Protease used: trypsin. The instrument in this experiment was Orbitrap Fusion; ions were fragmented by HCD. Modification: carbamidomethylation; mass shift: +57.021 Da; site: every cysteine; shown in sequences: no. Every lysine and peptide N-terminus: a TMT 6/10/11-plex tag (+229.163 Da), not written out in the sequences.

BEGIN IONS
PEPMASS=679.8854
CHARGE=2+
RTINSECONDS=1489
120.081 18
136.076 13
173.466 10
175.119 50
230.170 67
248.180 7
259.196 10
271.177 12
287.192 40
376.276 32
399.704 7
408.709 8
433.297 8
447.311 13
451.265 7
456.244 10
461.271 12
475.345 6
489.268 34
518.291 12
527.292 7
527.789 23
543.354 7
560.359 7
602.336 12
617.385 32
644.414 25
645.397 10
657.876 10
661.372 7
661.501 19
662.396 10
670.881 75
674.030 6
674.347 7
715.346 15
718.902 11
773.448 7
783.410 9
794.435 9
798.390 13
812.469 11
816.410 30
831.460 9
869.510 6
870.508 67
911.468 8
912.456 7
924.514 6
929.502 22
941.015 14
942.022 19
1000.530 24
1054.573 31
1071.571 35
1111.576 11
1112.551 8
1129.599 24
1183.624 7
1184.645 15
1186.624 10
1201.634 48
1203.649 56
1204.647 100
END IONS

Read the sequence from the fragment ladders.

The neutral mass of the precursor (m/z 679.8854, 2+) is 1357.756 Da.

y series read C-terminus first; origin at water plus a proton (19.018):
y1 175.119: +156.101 = R
y ion 543.354: +368.235 = an unresolved gap
y ion 644.414: +101.060 = T
y ion 773.448: +129.034 = E
y ion 870.508: +97.060 = P
From the final y ion to the full peptide (MH+): 488.26 = a gap, perhaps C(+57.02) + V, or M + Q, after taking off the terminal +229.16

b series (read from the N-terminus; start 1.007, a proton):
b1 287.192: +286.185 = G with the terminal +229.16
b ion 489.268: +202.076 = a gap, perhaps A + M, or D + S, or T + T
b ion 816.410: +327.142 = an unresolved gap
b ion 929.502: +113.092 = L/I
b ion 1000.530: +71.028 = A
b ion 1071.571: +71.041 = A
b ion 1184.645: +113.074 = L/I
Remainder from the last b ion to MH+ minus water: 156.11 = R

Reading, N- to C-terminus: G<gap 202.076>PETLAALR (unresolved stretches are given as masses). Read L as L or I.

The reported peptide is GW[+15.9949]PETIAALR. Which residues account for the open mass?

202.076 = W[+15.9949] (calculated 202.074)
The whole peptide comes to 1357.756 Da, against 1357.756 measured.

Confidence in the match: very likely, 90%
Peak annotations: 175.119 = y1, 230.170 = cleaved tag, 259.196 = a1, 271.177 = y2-NH3, 287.192 = b1, 461.271 = a2, 489.268 = b2, 527.789 = y9-H2O++, 543.354 = y5, 644.414 = y6, 670.881 = p-H2O++, 773.448 = y7, 798.390 = b5-H2O, 816.410 = b5, 870.508 = y8, 911.468 = b6-H2O, 929.502 = b6, 1000.530 = b7, 1054.573 = y9-H2O, 1071.571 = b8, 1184.645 = b9